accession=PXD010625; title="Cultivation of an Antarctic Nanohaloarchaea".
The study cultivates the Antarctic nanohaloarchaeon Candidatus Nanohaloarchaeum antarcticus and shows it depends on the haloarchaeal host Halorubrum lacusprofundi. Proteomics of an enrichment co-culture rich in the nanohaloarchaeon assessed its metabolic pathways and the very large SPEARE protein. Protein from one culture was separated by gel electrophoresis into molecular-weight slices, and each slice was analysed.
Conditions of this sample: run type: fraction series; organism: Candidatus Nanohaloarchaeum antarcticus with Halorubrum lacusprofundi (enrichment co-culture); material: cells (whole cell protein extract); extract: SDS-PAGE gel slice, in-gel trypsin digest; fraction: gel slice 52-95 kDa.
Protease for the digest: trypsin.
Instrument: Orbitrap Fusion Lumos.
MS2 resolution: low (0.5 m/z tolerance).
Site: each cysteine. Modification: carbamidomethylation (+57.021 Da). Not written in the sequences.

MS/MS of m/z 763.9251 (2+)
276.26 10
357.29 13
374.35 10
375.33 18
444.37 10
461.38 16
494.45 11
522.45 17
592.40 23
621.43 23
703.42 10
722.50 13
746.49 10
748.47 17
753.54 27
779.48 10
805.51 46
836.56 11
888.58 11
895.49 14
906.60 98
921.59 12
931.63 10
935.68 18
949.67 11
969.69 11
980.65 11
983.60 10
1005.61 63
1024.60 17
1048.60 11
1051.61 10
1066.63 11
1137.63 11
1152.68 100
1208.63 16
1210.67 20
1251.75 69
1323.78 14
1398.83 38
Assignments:
374.35 y4
461.38 y5 +S
592.40 y6 +M
748.47 y8 +GV
805.51 y9 +G
906.60 y10 +T
1005.61 y11 +V
1152.68 y12 +F
1251.75 y13 +V
1398.83 y14 +F
276.26 b2 +KF
375.33 b3 +V
522.45 b4 +F
621.43 b5 +V
722.50 b6 +T
779.48 b7 +G
836.56 b8 +G
935.68 b9 +V
1066.63 b10 +M
1210.67 b12 +SG
1323.78 b13 +L
444.37 y5-NH3
888.58 y10-H2O
1048.60 b10-H2O
357.29 b3-H2O or y4-NH3
494.45 a4 or y11-H2O^2+
Candidate peptides:
1. KFVFVTGGVMSGLGK (confident, 99%)
Formula: C71H115N17O18S | Theoretical neutral mass: 1525.8327 Da | Explained intensity: 80% | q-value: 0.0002 | Measured neutral mass: 1525.836 Da | Order not shown by the fragments: G14-K15